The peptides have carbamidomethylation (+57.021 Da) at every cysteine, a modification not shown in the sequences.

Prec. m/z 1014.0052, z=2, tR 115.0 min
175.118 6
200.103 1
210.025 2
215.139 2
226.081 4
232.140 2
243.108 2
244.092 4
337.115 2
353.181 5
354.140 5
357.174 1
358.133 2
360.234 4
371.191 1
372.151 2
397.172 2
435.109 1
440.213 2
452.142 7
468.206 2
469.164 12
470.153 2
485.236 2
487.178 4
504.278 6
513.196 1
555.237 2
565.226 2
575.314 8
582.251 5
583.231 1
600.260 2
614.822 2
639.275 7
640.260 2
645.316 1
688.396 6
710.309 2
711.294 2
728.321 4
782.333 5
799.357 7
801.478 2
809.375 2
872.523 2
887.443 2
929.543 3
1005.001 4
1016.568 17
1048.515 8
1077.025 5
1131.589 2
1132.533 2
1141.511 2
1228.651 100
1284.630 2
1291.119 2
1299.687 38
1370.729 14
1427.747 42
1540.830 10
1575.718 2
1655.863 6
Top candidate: ENQDLGAAPDSGALLASLER (99%)
Intensity explained: 84%
Bonds covered: 16 of 19
Protein match: Metalloprotease TldD/E C-terminal domain-containing protein (PA2530, Q9I0V3)
Position in protein: 112-131
Residues whose order the peaks leave open: E1-N2, S17-E19
Assignments: y1 at 175.118; internal-GAA at 200.103; b2-H2O at 226.081; internal-NQ at 243.108; b2 at 244.092; b3-H2O at 354.140; internal-QDL at 357.174; internal-NQD at 358.133; b3 at 372.151; b4-H2O at 469.164; b4-NH3 at 470.153; b4 at 487.178; y4 at 504.278; y5 at 575.314; b5-H2O at 582.251; b5-NH3 at 583.231; b5 at 600.260; y12(2+) at 614.822; b6-H2O at 639.275; b6-NH3 at 640.260; y6 at 688.396; b7-H2O at 710.309; b7-NH3 at 711.294; b7 at 728.321; b8-NH3 at 782.333; b8 at 799.357; y7 at 801.478; y8 at 872.523; y9 at 929.543; p-H2O(2+) at 1005.001; y10 at 1016.568; y11 at 1131.589; y12 at 1228.651; y13 at 1299.687; y14 at 1370.729; y15 at 1427.747; y16 at 1540.830; y17 at 1655.863

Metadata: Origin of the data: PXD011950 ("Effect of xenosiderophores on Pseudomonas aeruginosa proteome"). Sample from Pseudomonas aeruginosa PAO1. Experimental condition: strain: PAO1; material: cell lysate; medium: iron-starvation medium. The peptides come from proteins digested with trypsin. Acquisition instrument: Q Exactive.